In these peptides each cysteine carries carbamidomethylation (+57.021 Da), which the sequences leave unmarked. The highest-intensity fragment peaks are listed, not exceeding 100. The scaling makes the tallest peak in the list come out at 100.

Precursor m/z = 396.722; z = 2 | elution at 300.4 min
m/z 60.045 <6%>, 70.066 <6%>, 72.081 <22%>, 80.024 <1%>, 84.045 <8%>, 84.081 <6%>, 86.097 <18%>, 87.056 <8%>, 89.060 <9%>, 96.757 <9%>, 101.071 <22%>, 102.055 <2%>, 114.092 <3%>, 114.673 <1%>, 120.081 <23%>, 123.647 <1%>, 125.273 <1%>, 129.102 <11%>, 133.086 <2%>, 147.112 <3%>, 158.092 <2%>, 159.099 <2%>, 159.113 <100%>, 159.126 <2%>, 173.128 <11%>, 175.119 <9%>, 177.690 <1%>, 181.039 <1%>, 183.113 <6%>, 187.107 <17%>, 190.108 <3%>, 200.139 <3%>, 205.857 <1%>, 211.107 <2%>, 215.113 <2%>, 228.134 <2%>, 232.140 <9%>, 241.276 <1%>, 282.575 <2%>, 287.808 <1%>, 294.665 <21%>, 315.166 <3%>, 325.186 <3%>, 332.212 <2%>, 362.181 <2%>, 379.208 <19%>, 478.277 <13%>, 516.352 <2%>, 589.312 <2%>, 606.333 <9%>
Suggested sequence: SVQVFGR, 99%
Modified residues: none | Calculated mass: 791.4290 Da | Bond coverage: 5 of 6 | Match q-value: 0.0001 | Protein match: Small ribosomal subunit protein uS9 (TRIADDRAFT_35244, B3RL04) | Residues: 4-10 | Stretches of unproven order: S1-V2
Matched peaks: 159.113 is a2, 120.081 is immonium F, 101.071 is immonium Q, 72.081 is immonium V, 379.208 is y3, 187.107 is b2, 478.277 is y4, 606.333 is y5, 175.119 is y1, 232.140 is y2, 84.045 is immonium Q-NH3, 60.045 is a1, 200.139 is int(VQ-CO), 315.166 is b3, 362.181 is y3-NH3, 158.092 is y1-NH3, 589.312 is y5-NH3, 228.134 is int(VQ), 215.113 is y2-NH3

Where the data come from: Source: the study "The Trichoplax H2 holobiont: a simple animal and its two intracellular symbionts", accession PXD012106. Sample: Trichoplax sp. H2. Sample details: material: whole animals. Proteolytic enzyme: trypsin. The instrument was Q Exactive, and the fragmentation method was HCD.